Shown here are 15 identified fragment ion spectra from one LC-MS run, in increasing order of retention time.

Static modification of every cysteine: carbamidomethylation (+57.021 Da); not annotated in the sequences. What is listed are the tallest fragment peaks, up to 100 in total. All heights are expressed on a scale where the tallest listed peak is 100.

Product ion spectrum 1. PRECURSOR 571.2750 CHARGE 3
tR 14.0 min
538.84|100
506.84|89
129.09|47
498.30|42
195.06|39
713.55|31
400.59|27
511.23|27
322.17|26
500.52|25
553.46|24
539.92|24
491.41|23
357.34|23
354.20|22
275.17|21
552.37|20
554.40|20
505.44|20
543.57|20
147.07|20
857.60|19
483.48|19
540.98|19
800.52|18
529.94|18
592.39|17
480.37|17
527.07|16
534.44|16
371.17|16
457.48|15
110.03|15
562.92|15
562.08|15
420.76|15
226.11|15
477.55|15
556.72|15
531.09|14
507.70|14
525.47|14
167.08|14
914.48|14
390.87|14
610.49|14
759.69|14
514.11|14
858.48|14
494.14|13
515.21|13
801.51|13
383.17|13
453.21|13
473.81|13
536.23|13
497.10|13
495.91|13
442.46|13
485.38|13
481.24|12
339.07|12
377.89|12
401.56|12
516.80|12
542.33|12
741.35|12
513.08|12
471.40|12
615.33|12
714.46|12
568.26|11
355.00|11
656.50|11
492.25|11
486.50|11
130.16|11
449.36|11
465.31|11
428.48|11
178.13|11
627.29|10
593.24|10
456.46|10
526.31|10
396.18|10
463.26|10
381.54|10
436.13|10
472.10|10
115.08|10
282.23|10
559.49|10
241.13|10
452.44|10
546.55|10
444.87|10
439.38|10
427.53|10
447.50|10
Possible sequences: {"GHSGGSSGGGGGGSGGGPGIKK": "99%"}
Ions assigned: 506.84: y20+++, 129.09: y1-H2O+, 195.06: b2+, 713.55: y8+, 500.52: b14++, 275.17: y2+, 543.57: y14++, 147.07: y1+, 857.60: y10+, 800.52: y9+, 110.03: immonium H, 914.48: y11+, 759.69: y20++, 339.07: b4+, 542.33: y5+, 741.35: b10+, 615.33: y16++, 714.46: y8+ isotope, 656.50: y7+, 627.29: b8+, 396.18: b5+, 282.23: b3+

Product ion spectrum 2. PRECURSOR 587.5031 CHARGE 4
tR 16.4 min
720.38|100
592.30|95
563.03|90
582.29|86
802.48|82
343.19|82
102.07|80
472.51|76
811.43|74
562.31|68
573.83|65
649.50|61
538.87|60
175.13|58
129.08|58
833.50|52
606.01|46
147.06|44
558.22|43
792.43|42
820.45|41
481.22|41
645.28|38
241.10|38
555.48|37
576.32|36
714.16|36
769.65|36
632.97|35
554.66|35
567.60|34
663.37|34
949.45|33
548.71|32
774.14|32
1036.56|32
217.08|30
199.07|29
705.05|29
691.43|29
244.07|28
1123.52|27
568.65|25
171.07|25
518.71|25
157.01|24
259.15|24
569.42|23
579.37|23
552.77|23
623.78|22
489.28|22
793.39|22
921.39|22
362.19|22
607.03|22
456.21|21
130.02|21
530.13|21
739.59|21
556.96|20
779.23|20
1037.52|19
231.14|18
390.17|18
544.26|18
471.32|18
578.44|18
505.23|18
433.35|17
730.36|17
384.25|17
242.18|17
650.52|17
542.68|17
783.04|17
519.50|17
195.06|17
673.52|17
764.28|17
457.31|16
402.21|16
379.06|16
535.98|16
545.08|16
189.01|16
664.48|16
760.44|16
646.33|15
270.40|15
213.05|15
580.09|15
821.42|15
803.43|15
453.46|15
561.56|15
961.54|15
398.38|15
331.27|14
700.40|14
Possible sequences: {"KADSSSSEEESSSSEEEEASKK": "99%"}
Ions assigned: 562.31: y5+, 649.50: y12++ or y18+++, 129.08: y1-H2O+, 606.01: y11++, 147.06: y1+, 792.43: b8+, 820.45: y7+, 576.32: b6+, 714.16: y13++, 663.37: b7+, 949.45: y8+, 1036.56: y9+, 691.43: y6+, 1123.52: y10+, 489.28: b5+, 793.39: b8+ isotope, 921.39: b9+, 362.19: y3+, 1037.52: y9+ isotope, 471.32: b5-H2O+, 433.35: y4+, 384.25: b4-H2O+, 764.28: b15++ or a8+, 402.21: b4+, 664.48: b7+ isotope, 821.42: y7+ isotope

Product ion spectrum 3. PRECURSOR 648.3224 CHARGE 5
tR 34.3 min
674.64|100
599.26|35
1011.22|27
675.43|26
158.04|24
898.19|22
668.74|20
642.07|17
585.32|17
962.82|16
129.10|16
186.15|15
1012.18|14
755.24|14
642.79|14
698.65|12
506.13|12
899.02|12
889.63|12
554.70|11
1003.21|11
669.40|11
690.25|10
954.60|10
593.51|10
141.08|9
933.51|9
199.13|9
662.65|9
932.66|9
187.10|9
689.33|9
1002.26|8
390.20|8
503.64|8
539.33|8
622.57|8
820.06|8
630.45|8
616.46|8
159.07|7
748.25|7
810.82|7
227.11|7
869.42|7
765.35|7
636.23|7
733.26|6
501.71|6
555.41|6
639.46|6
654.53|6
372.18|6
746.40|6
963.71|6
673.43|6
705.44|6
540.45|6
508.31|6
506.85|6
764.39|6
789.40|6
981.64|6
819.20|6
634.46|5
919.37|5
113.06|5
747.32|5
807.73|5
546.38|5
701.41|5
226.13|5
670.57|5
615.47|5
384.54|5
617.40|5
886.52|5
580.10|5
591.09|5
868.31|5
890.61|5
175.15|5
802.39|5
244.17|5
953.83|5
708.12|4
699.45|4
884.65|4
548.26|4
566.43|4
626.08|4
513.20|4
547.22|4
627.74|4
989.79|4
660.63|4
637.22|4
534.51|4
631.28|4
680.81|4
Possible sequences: {"NAGEIGEM[+15.9949]KDGVPEGTQLQAHRNPTYRPR": "99%"}
Ions assigned: 674.64: y17+++, 599.26: y15+++, 1011.22: y17++, 158.04: a2+ or y1-NH3+, 898.19: y15++, 642.07: y16+++, 962.82: y16++, 186.15: b2+, 755.24: y12++, 698.65: y11++, 1002.26: y17-H2O++, 372.18: b4+, 789.40: y6+, 175.15: y1+

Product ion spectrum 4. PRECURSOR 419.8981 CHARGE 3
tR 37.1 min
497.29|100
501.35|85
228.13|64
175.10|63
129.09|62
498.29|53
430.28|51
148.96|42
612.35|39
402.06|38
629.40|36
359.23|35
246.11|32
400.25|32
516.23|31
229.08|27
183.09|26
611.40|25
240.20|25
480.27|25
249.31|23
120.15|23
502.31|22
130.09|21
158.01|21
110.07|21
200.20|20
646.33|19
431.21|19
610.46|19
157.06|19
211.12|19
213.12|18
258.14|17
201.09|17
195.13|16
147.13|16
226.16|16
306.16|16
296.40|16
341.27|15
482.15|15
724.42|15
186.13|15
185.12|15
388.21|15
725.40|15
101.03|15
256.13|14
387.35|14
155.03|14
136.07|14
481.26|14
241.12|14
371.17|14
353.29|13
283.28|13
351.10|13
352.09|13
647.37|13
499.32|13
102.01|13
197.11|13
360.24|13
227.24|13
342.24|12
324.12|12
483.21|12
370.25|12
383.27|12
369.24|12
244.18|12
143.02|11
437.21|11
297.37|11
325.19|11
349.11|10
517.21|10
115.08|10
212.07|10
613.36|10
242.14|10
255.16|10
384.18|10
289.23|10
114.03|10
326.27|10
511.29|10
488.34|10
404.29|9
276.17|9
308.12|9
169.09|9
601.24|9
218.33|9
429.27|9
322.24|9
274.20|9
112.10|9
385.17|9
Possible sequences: {"KEEELQAALAR": "99%"}
Ions assigned: 501.35: y5+, 228.13: y2-H2O+, 175.10: y1+, 430.28: y4+, 629.40: y6+, 359.23: y3+, 246.11: y2+, 516.23: b4+, 502.31: y5+ isotope, 431.21: y4+ isotope, 258.14: b2+, 341.27: y3-H2O+, 517.21: b4+ isotope

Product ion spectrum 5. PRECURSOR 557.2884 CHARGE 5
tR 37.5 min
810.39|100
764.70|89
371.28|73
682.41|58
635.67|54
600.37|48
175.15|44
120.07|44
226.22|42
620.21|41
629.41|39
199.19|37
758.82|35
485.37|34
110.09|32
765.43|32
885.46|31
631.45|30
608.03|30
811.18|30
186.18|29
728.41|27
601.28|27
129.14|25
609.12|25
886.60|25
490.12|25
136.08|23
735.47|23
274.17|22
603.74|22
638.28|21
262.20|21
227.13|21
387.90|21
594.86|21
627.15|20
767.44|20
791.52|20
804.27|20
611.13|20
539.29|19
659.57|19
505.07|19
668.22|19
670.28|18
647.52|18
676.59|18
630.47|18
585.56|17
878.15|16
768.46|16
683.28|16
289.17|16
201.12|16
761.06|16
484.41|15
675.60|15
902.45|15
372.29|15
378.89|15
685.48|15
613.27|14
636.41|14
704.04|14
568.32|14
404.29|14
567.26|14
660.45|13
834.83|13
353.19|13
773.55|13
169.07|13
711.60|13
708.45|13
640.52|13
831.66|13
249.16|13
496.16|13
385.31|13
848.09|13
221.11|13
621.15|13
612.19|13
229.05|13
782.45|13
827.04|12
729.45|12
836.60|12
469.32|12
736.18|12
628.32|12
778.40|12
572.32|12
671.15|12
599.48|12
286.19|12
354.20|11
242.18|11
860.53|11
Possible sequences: {"LLQHSEYSRPNRVPFNSQGSNPVR": "99%"}
Ions assigned: 810.39: y21+++, 764.70: y20+++, 371.28: y3+, 175.15: y1+, 120.07: immonium F, 629.41: y6+, 199.19: a2+, 485.37: y4+, 110.09: immonium H, 136.08: immonium Y, 274.17: y2+, 630.47: y6+ isotope, 372.29: y3+ isotope, 708.45: b6+, 572.32: y5+

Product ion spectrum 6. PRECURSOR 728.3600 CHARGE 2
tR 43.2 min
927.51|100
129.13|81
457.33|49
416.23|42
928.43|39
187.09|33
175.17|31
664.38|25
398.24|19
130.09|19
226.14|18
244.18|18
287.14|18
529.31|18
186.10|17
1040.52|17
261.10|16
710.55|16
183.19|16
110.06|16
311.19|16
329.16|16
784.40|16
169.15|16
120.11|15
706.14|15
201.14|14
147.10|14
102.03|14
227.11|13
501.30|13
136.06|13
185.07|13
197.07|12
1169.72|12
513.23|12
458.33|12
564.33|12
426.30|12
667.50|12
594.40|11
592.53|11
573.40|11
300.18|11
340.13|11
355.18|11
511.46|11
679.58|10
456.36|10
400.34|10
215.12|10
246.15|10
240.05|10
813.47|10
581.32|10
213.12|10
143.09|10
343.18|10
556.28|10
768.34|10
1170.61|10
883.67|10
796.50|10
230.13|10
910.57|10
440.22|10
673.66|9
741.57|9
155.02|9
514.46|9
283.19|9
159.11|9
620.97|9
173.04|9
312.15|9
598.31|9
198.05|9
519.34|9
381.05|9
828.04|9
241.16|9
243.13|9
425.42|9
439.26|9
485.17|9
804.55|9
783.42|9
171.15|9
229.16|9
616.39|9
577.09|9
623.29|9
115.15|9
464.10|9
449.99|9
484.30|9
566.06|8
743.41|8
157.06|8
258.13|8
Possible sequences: {"TGKEIPYTFEDR": "99%"}
Ions assigned: 927.51: y7+, 416.23: b4+, 928.43: y7+ isotope, 175.17: y1+, 398.24: b4-H2O+, 287.14: b3+, 529.31: b5+, 1040.52: y8+, 120.11: immonium F, 501.30: a5+, 136.06: immonium Y, 159.11: b2+

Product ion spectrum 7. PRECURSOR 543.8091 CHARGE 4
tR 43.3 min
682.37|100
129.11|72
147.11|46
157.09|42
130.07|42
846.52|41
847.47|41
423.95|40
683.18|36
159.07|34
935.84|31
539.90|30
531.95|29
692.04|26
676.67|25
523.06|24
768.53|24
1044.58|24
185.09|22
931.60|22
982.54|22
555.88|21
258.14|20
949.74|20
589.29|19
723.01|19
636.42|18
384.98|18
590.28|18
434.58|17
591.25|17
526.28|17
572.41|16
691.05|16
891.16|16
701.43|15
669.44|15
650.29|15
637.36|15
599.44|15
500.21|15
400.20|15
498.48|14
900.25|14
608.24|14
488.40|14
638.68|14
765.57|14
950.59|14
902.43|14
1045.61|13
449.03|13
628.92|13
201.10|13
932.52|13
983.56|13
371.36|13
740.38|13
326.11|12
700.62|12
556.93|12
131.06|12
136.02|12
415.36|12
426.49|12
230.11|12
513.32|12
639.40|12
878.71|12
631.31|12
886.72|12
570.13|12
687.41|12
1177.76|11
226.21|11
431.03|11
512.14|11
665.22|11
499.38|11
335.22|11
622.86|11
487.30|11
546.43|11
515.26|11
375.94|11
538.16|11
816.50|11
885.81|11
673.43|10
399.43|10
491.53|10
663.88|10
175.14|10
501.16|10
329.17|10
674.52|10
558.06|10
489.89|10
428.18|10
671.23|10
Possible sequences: {"KPLRNTSVVDSEPVRFTVK": "99%"}
Ions assigned: 682.37: y18+++, 129.11: y1-H2O+, 147.11: y1+, 846.52: y7+, 423.95: y7++, 531.95: y9++, 555.88: b10++, 589.29: y10++, 650.29: y5+, 599.44: b11++, 498.48: b9++, 488.40: y8++ or y13+++, 1177.76: y10+, 226.21: b2+, 399.43: b7++, 663.88: b12++

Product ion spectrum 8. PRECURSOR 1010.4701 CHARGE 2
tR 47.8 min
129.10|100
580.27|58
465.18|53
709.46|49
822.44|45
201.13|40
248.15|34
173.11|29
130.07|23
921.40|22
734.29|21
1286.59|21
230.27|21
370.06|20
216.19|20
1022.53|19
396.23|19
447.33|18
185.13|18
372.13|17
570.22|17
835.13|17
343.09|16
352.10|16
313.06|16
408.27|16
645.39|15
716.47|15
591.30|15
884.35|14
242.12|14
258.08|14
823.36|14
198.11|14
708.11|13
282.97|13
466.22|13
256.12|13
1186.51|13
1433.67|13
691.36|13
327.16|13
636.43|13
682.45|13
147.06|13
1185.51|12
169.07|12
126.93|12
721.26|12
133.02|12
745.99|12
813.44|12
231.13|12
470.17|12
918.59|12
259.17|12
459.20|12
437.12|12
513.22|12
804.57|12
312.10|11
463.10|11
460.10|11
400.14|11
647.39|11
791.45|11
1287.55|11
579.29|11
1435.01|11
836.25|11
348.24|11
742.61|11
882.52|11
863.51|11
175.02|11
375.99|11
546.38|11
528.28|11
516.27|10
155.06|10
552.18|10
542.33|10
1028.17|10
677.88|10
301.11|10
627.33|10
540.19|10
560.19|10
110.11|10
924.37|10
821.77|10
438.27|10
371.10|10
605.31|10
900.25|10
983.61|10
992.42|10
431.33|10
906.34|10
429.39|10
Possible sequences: {"AEGNSKFTYTVLEDGCTK": "99%"}
Ions assigned: 129.10: y1-H2O+, 580.27: y5+, 465.18: y4+, 709.46: y6+, 822.44: y7+, 201.13: b2+, 248.15: y2+, 173.11: a2+, 921.40: y8+, 734.29: b7+, 1286.59: y11+, 1022.53: y9+, 372.13: b4+, 570.22: b6-NH3+, 408.27: y3+, 258.08: b3+, 823.36: y7+ isotope, 466.22: y4+ isotope, 1433.67: y12+, 147.06: y1+, 1185.51: y10+, 459.20: b5+, 1287.55: y11+ isotope

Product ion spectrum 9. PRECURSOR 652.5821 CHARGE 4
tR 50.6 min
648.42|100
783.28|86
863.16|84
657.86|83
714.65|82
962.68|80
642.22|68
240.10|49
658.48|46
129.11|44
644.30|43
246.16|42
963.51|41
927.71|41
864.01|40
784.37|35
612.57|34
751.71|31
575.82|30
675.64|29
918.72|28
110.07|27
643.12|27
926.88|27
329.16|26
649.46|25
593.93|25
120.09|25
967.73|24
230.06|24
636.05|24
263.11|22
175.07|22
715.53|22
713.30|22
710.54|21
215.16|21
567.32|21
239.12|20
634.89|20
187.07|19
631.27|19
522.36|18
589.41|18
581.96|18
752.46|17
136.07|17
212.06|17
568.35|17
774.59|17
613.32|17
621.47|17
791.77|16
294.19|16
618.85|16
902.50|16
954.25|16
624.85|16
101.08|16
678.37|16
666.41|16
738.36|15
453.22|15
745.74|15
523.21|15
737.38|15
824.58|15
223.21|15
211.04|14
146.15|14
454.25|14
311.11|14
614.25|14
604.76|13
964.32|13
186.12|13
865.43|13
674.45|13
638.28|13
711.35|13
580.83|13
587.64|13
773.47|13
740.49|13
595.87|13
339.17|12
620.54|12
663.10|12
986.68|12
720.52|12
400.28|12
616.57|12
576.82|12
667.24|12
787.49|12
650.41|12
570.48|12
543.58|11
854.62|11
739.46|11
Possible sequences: {"QQVDNVAQCHIQLAQTLREEAR": "99%"}
Ions assigned: 648.42: p-H2O++++, 783.28: y13++, 863.16: y14++, 657.86: y11++, 714.65: y12++, 962.68: y16++, 642.22: y16+++, 240.10: b2-NH3+, 246.16: y2+, 751.71: y19+++, 110.07: immonium H, 926.88: y15++, 175.07: y1+, 239.12: b2-H2O+, 101.08: a1+, 453.22: b4-H2O+, 737.38: b7-H2O+, 865.43: b8-H2O+, 773.47: y6+, 339.17: b3-NH3+

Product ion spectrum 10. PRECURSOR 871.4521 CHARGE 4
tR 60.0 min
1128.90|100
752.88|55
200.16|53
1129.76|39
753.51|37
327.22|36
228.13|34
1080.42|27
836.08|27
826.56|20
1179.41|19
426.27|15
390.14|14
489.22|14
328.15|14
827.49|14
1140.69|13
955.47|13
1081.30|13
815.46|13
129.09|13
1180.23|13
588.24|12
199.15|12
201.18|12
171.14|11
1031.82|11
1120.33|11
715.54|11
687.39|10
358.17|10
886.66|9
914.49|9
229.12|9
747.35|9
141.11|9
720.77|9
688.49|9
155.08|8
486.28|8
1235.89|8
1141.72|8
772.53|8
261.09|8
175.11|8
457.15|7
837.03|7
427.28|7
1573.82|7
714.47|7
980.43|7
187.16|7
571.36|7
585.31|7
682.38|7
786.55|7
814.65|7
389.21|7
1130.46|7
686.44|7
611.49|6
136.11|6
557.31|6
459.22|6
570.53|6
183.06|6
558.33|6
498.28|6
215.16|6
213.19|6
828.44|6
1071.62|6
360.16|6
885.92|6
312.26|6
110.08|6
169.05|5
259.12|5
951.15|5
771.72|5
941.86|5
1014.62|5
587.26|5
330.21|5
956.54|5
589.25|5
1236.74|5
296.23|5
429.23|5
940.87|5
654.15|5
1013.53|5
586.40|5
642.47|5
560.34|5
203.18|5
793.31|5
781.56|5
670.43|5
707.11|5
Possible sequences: {"NIVVMEEVVITPPYQVENCKGKEGSALSHVR": "99%"}
Ions assigned: 1128.90: y20++, 752.88: y20+++, 200.16: a2+, 327.22: b3+, 228.13: b2+, 826.56: y8+, 1179.41: y21++, 426.27: b4+, 827.49: y8+ isotope, 1140.69: y11+, 955.47: y9+, 815.46: b7+, 1031.82: y18++, 914.49: b8+, 720.77: y19+++, 1235.89: y22++, 1141.72: y11+ isotope, 175.11: y1+, 682.38: y6+, 686.44: b6+, 611.49: y5+, 136.11: immonium Y, 557.31: b5+, 498.28: y4+, 885.92: y16++, 110.08: immonium H, 956.54: y9+ isotope, 1013.53: b9+

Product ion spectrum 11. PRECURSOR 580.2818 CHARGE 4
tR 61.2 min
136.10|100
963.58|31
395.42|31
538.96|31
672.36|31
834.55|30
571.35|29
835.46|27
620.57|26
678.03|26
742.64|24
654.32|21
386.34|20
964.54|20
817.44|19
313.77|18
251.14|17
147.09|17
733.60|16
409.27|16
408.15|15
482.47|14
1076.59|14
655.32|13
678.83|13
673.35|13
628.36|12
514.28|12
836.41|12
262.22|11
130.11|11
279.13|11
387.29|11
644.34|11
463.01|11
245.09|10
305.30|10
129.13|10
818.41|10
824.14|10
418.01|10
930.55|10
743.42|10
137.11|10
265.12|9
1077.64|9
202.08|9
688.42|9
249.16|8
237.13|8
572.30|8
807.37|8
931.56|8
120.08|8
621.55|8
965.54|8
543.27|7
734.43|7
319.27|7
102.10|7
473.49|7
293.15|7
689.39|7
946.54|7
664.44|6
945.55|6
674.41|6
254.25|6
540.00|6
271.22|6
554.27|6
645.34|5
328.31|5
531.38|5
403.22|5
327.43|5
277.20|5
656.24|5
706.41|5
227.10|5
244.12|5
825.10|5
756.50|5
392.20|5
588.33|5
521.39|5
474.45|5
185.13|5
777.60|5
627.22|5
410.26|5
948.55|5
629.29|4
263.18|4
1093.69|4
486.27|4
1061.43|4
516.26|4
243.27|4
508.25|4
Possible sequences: {"NRDQGTYEDYLEGLRVFDK": "99%"}
Ions assigned: 136.10: immonium Y, 963.58: y8+, 538.96: y9++, 672.36: b6+, 834.55: y7+, 571.35: b5+, 620.57: y10++, 678.03: y11++, 742.64: y12++, 654.32: b6-H2O+, 386.34: b3+, 817.44: b7-H2O+ or y7-NH3+, 147.09: y1+, 409.27: y3+, 482.47: y8++, 1076.59: y9+, 673.35: b6+ isotope, 514.28: b4+, 262.22: y2+, 130.11: y1-NH3+, 644.34: a6+, 129.13: y1-H2O+, 824.14: y13++, 1077.64: y9+ isotope, 572.30: b5+ isotope, 120.08: immonium F, 664.44: y5+, 945.55: y8-H2O+, 271.22: b2+, 554.27: b5-NH3+, 392.20: y3-NH3+, 777.60: y6+, 410.26: y3+ isotope, 486.27: a4+, 243.27: a2+, 508.25: y4+

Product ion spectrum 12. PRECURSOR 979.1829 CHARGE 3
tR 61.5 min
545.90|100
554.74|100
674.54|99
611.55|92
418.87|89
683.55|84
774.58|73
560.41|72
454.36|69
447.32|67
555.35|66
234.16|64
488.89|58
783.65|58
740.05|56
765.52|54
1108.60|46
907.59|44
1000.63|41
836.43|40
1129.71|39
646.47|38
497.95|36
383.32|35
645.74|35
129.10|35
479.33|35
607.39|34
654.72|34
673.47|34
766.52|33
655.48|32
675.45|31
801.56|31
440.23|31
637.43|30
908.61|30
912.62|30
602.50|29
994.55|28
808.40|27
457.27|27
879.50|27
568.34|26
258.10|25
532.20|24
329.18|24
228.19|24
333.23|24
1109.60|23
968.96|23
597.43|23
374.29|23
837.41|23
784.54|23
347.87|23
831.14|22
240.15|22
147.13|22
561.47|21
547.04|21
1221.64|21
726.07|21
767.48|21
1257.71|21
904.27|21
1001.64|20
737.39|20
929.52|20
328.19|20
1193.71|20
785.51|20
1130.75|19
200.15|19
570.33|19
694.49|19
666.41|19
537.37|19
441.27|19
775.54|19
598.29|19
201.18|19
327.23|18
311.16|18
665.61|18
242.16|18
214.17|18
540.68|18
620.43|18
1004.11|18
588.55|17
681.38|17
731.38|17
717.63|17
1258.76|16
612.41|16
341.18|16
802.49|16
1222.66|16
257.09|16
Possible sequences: {"GRAGHQSAAASNLSGLSLQEAQQILNVSK": "99%"}
Ions assigned: 611.55: b13++, 418.87: b9++, 683.55: b15++, 560.41: y5+, 454.36: b10++, 447.32: y4+, 234.16: y2+, 783.65: b17++, 740.05: b16++, 765.52: b8+, 1108.60: b12+, 907.59: b10+, 1000.63: y9+, 836.43: b9+, 1129.71: y10+, 497.95: b11++, 383.32: b8++, 479.33: b5+, 607.39: b6+, 654.72: b14++, 673.47: y6+, 766.52: b8+ isotope, 801.56: y7+, 908.61: b10+ isotope, 994.55: b11+, 879.50: a10+, 333.23: y3+, 1109.60: b12+ isotope, 837.41: b9+ isotope, 347.87: b7++, 240.15: b5++, 147.13: y1+, 561.47: y5+ isotope, 1221.64: b13+, 1257.71: y11+, 904.27: b19++, 1001.64: y9+ isotope, 929.52: y8+, 1193.71: a13+, 1130.75: y10+ isotope, 694.49: b7+, 666.41: a7+, 214.17: b2+, 1004.11: b21++, 1258.76: y11+ isotope, 802.49: y7+ isotope, 1222.66: b13+ isotope

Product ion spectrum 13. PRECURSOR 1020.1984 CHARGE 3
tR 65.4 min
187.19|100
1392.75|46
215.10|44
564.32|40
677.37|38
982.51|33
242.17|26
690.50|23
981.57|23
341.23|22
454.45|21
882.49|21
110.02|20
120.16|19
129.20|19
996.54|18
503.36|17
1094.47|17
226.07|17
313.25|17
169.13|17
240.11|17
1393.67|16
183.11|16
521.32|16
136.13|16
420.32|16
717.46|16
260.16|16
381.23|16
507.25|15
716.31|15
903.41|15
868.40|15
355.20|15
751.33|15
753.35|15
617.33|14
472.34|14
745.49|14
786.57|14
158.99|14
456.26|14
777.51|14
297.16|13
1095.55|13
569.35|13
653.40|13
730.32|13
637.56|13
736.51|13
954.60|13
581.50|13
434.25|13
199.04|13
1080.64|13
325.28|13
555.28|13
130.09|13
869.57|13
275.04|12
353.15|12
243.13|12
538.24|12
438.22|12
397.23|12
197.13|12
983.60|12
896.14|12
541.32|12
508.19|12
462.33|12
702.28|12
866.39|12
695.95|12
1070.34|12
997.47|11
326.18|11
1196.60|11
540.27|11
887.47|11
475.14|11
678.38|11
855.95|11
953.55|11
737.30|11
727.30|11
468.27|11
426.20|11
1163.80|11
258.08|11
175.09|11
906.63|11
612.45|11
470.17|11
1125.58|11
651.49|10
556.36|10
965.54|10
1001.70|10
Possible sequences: {"TLTGTVIDSGDGVTHVIPVAEGYVIGSCIK": "90%"}
Ions assigned: 187.19: a2+, 1392.75: y13+, 215.10: b2+, 564.32: y5+, 677.37: y6+, 242.17: y2-H2O+, 882.49: b18++, 110.02: immonium H, 996.54: y9+, 1393.67: y13+ isotope, 136.13: immonium Y, 420.32: y3+, 260.16: y2+, 507.25: y4+, 355.20: b4-H2O+, 456.26: b5-H2O+, 777.51: b16++, 197.13: b2-H2O+, 997.47: y9+ isotope, 1196.60: y11+, 678.38: y6+ isotope, 1125.58: y10+

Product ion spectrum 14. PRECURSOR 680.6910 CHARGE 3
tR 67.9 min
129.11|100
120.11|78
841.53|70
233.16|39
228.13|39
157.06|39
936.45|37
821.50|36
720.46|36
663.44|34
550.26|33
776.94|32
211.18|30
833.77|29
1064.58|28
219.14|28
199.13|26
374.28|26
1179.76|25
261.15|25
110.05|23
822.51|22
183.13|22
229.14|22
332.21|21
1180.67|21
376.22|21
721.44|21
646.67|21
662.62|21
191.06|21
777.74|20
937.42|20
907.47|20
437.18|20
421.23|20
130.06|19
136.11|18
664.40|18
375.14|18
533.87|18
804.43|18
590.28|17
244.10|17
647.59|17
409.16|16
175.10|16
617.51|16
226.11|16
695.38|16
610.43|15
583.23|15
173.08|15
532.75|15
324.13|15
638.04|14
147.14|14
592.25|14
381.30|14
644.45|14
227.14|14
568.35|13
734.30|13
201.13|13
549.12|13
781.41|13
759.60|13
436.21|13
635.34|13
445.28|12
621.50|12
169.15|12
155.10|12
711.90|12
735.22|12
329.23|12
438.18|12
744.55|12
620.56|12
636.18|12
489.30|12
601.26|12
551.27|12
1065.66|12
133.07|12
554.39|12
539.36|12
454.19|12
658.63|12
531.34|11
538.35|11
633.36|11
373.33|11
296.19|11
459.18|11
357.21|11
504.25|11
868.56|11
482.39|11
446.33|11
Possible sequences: {"GVAFILFLDKDSALNCTR": "99%"}
Ions assigned: 129.11: a2+, 120.11: immonium F, 228.13: b3+, 157.06: b2+, 936.45: y8+, 821.50: y7+, 720.46: y12++, 663.44: y5+, 550.26: y4+, 776.94: y13++, 833.77: y14++, 1064.58: y9+, 822.51: y7+ isotope, 937.42: y8+ isotope, 664.40: y5+ isotope, 590.28: y10++, 175.10: y1+, 610.43: b11++, 532.75: y9++, 734.30: y6+, 436.21: y3+, 551.27: y4+ isotope, 1065.66: y9+ isotope, 357.21: b4-H2O+

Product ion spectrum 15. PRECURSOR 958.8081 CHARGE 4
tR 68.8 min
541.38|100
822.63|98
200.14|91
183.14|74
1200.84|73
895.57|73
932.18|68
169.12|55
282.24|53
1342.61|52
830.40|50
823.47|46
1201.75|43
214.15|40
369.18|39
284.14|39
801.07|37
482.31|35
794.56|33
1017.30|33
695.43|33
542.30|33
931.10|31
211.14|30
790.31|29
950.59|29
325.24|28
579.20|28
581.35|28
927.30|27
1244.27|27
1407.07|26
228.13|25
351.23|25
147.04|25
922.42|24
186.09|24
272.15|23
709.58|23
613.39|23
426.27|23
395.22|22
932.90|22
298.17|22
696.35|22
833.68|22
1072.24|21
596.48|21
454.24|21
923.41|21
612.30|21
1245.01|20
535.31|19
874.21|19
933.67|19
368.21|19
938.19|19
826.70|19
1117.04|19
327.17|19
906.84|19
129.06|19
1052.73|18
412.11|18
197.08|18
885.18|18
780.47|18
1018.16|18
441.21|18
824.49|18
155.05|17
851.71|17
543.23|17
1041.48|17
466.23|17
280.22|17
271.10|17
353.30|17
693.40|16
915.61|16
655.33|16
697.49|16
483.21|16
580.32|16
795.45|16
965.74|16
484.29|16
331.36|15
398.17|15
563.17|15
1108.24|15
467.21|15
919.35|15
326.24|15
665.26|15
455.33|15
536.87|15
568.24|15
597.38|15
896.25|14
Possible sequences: {"NLPISALVNVGAPVSPAQAGLPTRKDTTLQPLAPIALK": "99%"}
Ions assigned: 541.38: y5+, 822.63: y8+, 200.14: a2+, 1200.84: y23++, 895.57: y26+++, 932.18: y17++ or y28-H2O+++, 1342.61: y26++, 823.47: y8+ isotope, 801.07: y23+++ or b17++, 1017.30: y19++, 542.30: y5+ isotope, 211.14: b2-NH3+, 950.59: y9+, 325.24: b3+, 1244.27: y24++, 228.13: b2+, 147.04: y1+, 922.42: b9+, 709.58: b7+, 426.27: y4-H2O+, 596.48: b6+, 612.30: y6+, 1117.04: y21++, 129.06: y1-H2O+, 1052.73: y20++, 331.36: y3+

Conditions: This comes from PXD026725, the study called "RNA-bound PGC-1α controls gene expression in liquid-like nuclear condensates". Sampled organism(s): Mus musculus. Proteins were proteolysed with trypsin. Expect fragment mass errors of up to 0.5 m/z.